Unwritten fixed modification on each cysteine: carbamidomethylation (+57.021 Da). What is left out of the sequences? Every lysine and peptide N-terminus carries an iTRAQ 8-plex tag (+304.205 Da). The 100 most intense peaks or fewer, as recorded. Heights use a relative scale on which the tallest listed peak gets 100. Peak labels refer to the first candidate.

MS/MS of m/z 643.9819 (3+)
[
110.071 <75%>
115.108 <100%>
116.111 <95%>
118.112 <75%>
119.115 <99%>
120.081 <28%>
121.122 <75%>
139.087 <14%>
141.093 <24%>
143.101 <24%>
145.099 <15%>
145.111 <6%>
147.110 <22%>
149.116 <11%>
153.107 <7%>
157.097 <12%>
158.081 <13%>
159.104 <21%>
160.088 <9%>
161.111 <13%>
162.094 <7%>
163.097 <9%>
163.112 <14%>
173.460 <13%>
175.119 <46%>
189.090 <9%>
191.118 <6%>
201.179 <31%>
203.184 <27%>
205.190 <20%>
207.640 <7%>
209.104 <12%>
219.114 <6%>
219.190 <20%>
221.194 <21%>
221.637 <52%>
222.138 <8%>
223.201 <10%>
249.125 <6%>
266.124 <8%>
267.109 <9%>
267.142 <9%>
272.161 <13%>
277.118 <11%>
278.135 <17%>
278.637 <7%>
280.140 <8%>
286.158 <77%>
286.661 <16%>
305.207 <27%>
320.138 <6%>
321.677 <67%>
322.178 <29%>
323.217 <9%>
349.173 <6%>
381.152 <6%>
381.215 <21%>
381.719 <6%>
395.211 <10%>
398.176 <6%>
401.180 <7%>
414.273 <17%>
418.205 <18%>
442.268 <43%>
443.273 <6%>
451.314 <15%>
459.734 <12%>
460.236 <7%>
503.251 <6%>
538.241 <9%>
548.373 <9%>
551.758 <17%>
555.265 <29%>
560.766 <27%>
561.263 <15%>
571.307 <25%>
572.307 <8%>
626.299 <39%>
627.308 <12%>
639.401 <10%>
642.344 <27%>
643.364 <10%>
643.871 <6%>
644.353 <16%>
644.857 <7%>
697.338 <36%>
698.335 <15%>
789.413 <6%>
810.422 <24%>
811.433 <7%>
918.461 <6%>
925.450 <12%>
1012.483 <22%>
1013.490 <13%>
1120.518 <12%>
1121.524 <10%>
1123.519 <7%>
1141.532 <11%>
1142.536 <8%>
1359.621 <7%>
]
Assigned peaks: 110.071 (Imm-H), 115.108 (reporter ion), 116.111 (reporter ion), 118.112 (reporter ion), 119.115 (reporter ion), 121.122 (reporter ion), 175.119 (y1), 191.118 (int. AF-CO), 209.104 (int. AH), 219.114 (int. AF), 221.637 (b1(2+)), 222.138 (b1(2+)+i), 249.125 (int. FE-CO), 266.124 (int. HQ), 277.118 (int. FE), 278.135 (y4(2+)), 278.637 (y4(2+)+i), 280.140 (int. AAH), 286.158 (b2(2+)), 286.661 (b2(2+)+i), 321.677 (b3(2+)), 322.178 (b3(2+)+i), 349.173 (y6(2+)), 381.152 (int. HQD), 395.211 (b4(2+)), 401.180 (y3-NH3), 414.273 (a1), 418.205 (y3), 442.268 (b1), 443.273 (b1+i), 459.734 (b5(2+)), 460.236 (b5(2+)+i), 503.251 (b6(2+)), 538.241 (y4-NH3), 551.758 (b7-H2O(2+)), 555.265 (y4), 560.766 (b7(2+)), 561.263 (b7(2+)+i), 571.307 (b2), 572.307 (b2+i), 626.299 (y5), 642.344 (b3), 697.338 (y6), 698.335 (y6+i), 789.413 (b4), 810.422 (y7), 811.433 (y7+i), 918.461 (b5), 925.450 (y8), 1012.483 (y9), 1013.490 (y9+i), 1120.518 (b7), 1121.524 (b7+i), 1123.519 (y10-H2O), 1141.532 (y10), 1142.536 (y10+i), 1359.621 (y12)
Interpretation: HEAFESDLAAHQDR
Match probability: 99%
Competing matches: none
Monoisotopic mass: 1928.9284 Da
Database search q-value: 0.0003
From protein: Actinin, alpha 4 (ACTN4, A0A0B8S0C5)
Residues: 456-469
Precursor neutral mass: 1928.924 Da
Residues whose order the peaks leave open: Q12-D13

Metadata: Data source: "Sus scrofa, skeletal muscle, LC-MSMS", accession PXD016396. Species sampled: Sus scrofa domesticus. The sample: run type: fraction series; strain: Duroc x Landrace x Large White crossbred; material: longissimus dorsi skeletal muscle; multiplexed diets: control (1.31% lysine), lysine deficiency (0.83% lysine), lysine rescue, pooled reference; fraction: 8. The digestion used trypsin. Acquisition: HCD on Orbitrap Fusion.